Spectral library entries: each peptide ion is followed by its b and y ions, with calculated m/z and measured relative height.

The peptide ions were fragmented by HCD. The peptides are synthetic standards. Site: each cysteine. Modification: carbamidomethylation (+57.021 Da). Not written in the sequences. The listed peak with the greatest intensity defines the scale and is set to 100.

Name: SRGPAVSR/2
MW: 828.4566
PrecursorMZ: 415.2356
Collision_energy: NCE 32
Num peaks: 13
175.119 43 y1
244.140 13 b2
262.151 9 y2
265.158 9 y5^2+
293.669 13 y6^2+
371.720 9 y7^2+
398.215 9 b4
432.257 9 y4
469.252 13 b5
529.309 17 y5
568.320 30 b6
586.331 100 y6
655.352 13 b7

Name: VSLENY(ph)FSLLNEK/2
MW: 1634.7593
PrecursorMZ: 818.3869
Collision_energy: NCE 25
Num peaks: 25
147.113 11 y1
187.108 14 b2
276.155 13 y2
300.192 7 b3
390.198 55 y3
429.234 20 b4
503.282 45 y4
543.277 7 b5
604.273 12 y9^2+
616.366 22 y5
668.795 29 y10^2+
703.398 48 y6
725.337 100 y11^2+
768.853 30 y12^2+
786.307 18 b6
850.467 84 y7
933.375 7 b7
1020.407 2 b8
1093.497 39 y8
1133.491 8 b9
1207.539 95 y9
1246.576 6 b10
1336.582 26 y10
1449.666 10 y11
1536.698 2 y12

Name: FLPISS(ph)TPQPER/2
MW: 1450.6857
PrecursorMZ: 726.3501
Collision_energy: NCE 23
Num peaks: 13
261.160 4 b2
358.213 2 b3
401.214 4 y3
471.297 1 b4
596.274 100 y10^2+
626.326 5 y5
652.816 2 y11^2+
727.373 1 y6
894.372 2 y7
981.404 4 y8
1051.486 2 b9
1094.488 1 y9
1191.541 9 y10

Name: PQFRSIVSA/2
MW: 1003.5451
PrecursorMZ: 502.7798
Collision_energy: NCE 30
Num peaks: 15
177.087 100 y2
226.119 37 b2
276.155 7 y3
308.664 18 b5^2+
365.206 88 b6^2+
414.740 67 b7^2+
458.256 34 b8^2+
529.288 9 b4
616.320 11 b5
632.373 8 y6
729.404 83 b6
779.441 59 y7
828.473 84 b7
907.500 41 y8
915.505 10 b8

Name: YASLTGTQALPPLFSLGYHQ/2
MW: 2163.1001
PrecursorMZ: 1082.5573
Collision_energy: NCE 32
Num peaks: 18
235.108 7 b2
284.135 10 y2
322.140 8 b3
504.220 8 y4
536.271 5 b5
617.304 5 y5
694.341 2 b7
704.336 11 y6
851.405 6 y7
893.436 6 b9
964.489 2 y8
1006.520 2 b10
1061.542 8 y9
1158.594 100 y10
1271.678 9 y11
1342.715 6 y12
1571.822 2 y14
1628.843 3 y15